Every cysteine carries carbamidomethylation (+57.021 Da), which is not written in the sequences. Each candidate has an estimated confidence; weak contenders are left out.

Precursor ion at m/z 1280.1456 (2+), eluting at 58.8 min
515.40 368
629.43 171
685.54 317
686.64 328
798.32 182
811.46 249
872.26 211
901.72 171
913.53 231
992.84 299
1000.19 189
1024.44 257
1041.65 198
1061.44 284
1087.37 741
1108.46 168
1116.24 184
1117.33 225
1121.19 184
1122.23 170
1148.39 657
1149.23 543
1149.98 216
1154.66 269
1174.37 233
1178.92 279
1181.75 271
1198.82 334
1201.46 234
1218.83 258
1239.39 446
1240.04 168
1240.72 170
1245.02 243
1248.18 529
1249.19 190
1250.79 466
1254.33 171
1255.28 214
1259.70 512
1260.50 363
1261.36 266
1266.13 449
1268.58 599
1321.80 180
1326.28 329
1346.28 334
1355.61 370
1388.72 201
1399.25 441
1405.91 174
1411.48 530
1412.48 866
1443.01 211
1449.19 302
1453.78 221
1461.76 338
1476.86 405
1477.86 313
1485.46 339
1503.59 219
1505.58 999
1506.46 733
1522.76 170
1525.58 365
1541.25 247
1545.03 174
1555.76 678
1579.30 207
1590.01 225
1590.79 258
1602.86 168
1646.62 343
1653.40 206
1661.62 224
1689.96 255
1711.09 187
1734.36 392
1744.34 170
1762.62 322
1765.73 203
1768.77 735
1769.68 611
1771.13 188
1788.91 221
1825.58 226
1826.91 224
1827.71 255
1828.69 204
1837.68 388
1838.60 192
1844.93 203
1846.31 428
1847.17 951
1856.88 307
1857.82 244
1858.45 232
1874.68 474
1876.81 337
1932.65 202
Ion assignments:
515.40 → y5
798.32 → y8
1041.65 → y10
1154.66 → y11
1411.48 → y13
1768.77 → y16
1825.58 → y17
1148.39 → b11
1646.62 → b15
1874.68 → b17
1024.44 → y10-NH3
1522.76 → y14-H2O
913.53 → y9 or y17(2+)
1149.23 → b11 isotope
1769.68 → y16 isotope
Putative IDs:
* ASLDSM(+15.99)LGDLEQELQDLGIATVPK	99%
Mods: oxidation on M6; Bond coverage: 9 of 23; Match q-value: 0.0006; Protein: Leupaxin (Lpxn, Q99N69); Position in protein: 126-149; Protein's organism: Mus musculus; Precursor neutral mass: 2558.277 Da

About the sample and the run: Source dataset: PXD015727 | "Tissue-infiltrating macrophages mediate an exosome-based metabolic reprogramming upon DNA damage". The sample was taken from Mus musculus. Sample conditions: run type: fraction series; material: bone marrow-derived macrophage conditioned medium; medium: serum-free medium; time: 24 hours culture; extract: SDS-PAGE gel slices, in-gel trypsin digest. The protease here was trypsin. MS instrument: LTQ Orbitrap. Fragment tolerance: 0.5 m/z.